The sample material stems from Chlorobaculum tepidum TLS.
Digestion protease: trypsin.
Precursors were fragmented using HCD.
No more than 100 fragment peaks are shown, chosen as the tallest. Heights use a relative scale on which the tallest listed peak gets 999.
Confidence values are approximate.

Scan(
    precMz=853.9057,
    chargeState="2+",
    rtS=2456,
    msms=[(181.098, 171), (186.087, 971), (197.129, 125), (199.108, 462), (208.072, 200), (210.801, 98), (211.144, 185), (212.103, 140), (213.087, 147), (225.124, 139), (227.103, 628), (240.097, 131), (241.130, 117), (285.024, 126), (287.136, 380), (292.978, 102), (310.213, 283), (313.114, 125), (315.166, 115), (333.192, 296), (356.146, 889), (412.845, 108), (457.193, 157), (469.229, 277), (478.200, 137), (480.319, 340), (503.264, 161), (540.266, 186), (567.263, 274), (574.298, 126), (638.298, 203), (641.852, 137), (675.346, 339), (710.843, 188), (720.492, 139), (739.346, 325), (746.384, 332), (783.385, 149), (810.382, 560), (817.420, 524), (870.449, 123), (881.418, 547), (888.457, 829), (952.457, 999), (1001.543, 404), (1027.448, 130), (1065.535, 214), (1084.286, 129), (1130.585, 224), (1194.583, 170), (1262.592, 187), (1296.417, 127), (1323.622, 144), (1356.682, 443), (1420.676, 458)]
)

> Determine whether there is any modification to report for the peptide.
Yes - oxidation on M14.

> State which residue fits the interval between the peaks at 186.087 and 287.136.
Delta = 101.049; match: threonine (T) (residue mass 101.048).

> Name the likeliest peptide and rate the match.
GQTPEELAAATASM(ox)WK
Posterior probability: 0.99
Other candidates: -

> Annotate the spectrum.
[(186.087, "b2+"), (287.136, "b3+"), (315.166, "internal AAAT"), (333.192, "y2+"), (356.146, "internal PEE"), (457.193, "internal TPEE"), (469.229, "internal PEEL"), (503.264, "y4-CH4SO+"), (540.266, "internal PEELA"), (567.263, "y4+"), (574.298, "y5-CH4SO+"), (638.298, "y5+"), (675.346, "y6-CH4SO+"), (710.843, "y13++"), (739.346, "y6+"), (746.384, "y7-CH4SO+"), (810.382, "y7+"), (817.420, "y8-CH4SO+"), (881.418, "y8+"), (888.457, "y9-CH4SO+"), (952.457, "y9+"), (1001.543, "y10-CH4SO+"), (1065.535, "y10+"), (1130.585, "y11-CH4SO+"), (1194.583, "y11+"), (1323.622, "y12+"), (1356.682, "y13-CH4SO+"), (1420.676, "y13+")]

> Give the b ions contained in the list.
b2 and b3.

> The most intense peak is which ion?
m/z 952.457 = y9+; the last 9 residues (AAATASMWK), charge 1+.

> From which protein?
Helicase HerA central domain-containing protein (CT1094, Q8KDF6), residues 105 to 120.

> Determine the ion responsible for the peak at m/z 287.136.
That peak, m/z 287.136, is b3+: the first 3 residues (GQT), charge 1+.